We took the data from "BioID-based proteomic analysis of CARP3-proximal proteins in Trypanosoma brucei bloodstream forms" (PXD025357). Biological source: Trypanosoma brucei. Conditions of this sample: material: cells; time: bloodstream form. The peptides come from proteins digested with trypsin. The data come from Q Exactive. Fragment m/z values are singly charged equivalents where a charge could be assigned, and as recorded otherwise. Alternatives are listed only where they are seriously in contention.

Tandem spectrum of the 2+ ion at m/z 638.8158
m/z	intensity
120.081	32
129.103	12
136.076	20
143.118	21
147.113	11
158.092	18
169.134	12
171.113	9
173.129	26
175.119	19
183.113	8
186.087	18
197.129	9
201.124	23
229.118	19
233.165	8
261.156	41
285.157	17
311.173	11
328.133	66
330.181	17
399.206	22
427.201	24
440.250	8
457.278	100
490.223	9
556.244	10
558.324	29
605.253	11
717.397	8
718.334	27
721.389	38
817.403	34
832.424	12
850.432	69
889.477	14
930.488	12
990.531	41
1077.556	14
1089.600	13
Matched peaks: 129.103 -> y1-H2O; 136.076 -> imm(Y); 143.118 -> int(AV-CO); 147.113 -> y1; 169.134 -> int(PV-CO); 171.113 -> int(AV); 197.129 -> int(PV); 201.124 -> int(VE-CO); 229.118 -> int(VE); 261.156 -> y2; 311.173 -> int(PVN); 328.133 -> b3; 399.206 -> a4; 427.201 -> b4; 440.250 -> y4-NH3; 457.278 -> y4; 556.244 -> b5; 558.324 -> y5; 721.389 -> y6; 832.424 -> y7-H2O; 850.432 -> y7
Proposed sequence: C(pyrocam)LAVEYTPVNK [leaning]
Measured neutral mass: 1275.617 Da